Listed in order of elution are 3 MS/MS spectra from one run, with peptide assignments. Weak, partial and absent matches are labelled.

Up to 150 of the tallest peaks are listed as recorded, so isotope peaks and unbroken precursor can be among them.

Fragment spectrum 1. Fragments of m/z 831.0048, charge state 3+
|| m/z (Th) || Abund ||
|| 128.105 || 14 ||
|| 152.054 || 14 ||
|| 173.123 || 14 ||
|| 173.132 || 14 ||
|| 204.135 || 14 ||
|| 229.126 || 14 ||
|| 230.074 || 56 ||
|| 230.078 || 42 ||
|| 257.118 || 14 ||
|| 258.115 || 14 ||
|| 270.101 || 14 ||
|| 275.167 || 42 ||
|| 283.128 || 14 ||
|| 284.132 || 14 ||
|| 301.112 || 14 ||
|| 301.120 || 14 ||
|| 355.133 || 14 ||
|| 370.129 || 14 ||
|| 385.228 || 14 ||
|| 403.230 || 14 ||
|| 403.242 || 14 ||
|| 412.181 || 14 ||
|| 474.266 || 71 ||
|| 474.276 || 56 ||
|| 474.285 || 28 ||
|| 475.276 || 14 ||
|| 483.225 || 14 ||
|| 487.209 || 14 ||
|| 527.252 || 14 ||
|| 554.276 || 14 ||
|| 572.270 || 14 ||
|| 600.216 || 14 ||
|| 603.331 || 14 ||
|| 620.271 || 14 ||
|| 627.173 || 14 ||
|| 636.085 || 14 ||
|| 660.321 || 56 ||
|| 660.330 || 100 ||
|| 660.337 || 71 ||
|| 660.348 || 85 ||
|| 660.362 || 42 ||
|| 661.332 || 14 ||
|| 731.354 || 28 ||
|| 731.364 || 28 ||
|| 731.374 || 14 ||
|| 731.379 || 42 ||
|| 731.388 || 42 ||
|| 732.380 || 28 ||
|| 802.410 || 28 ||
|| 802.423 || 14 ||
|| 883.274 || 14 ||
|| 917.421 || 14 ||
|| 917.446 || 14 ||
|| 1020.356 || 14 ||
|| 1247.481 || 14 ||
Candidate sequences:
1) SIDGGAATES[Phospho]M[Oxidation]DGGDGGDAAGEAGAAGK	about even
2) S[Phospho]IDGGAATESM[Oxidation]DGGDGGDAAGEAGAAGK	less likely
3) SIDGGAAT[Phospho]ESM[Oxidation]DGGDGGDAAGEAGAAGK	less likely
These differ only in where the modification sits.
Protein: Uncharacterized protein (CHLRE_04g221550v5, A0A2K3DUD0); Location: 793-820
Assigned peaks for the leading candidate: 173.132 = a2; 204.135 = y2; 229.126 = y6-17(2+); 230.078 = internal-DGG; 275.167 = y3; 301.112 = internal-DGGA; 403.230 = y5; 412.181 = b5-18; 474.266 = y6; 483.225 = b6-18; 572.270 = b7; 660.330 = y8; 731.364 = y9; 802.410 = y10; 917.421 = y11; 1247.481 = b14-98

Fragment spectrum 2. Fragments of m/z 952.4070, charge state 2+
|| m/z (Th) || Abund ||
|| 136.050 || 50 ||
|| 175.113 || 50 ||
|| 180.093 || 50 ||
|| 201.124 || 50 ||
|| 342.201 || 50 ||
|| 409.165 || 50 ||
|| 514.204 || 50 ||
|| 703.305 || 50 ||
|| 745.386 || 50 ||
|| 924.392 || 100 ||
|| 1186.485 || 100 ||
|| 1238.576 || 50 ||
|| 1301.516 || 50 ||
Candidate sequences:
1) DIIM[Oxidation]NDFDDDTVM[Oxidation]GDR	about even
Assigned peaks: 201.124 = a2; 342.201 = b3; 1186.485 = y10; 1301.516 = y11

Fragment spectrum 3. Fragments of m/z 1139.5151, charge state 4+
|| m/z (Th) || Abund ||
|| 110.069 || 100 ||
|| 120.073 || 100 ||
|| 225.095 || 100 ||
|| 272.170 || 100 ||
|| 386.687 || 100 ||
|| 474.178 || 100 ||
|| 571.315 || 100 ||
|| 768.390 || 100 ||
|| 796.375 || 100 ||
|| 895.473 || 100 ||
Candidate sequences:
1) SHTGLHYVPS[Phospho]FNDFVSSANDDVEAM[Oxidation]EALAQQQHDM[Oxidation]DLAPR	less likely
2) SHTGLHYVPSFNDFVS[Phospho]SANDDVEAM[Oxidation]EALAQQQHDM[Oxidation]DLAPR	less likely
3) SHTGLHYVPSFNDFVSS[Phospho]ANDDVEAM[Oxidation]EALAQQQHDM[Oxidation]DLAPR	less likely
These differ only in where the modification sits.
Assigned peaks for the leading candidate: 110.069 = Imm-H; 225.095 = b2; 272.170 = y2; 571.315 = y5; 796.375 = b7

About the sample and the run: Sample origin: Chlamydomonas reinhardtii. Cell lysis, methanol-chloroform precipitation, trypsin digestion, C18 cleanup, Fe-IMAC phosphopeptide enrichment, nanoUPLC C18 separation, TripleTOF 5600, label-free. The enzyme used for digestion was trypsin. Recorded on TripleTOF 5600.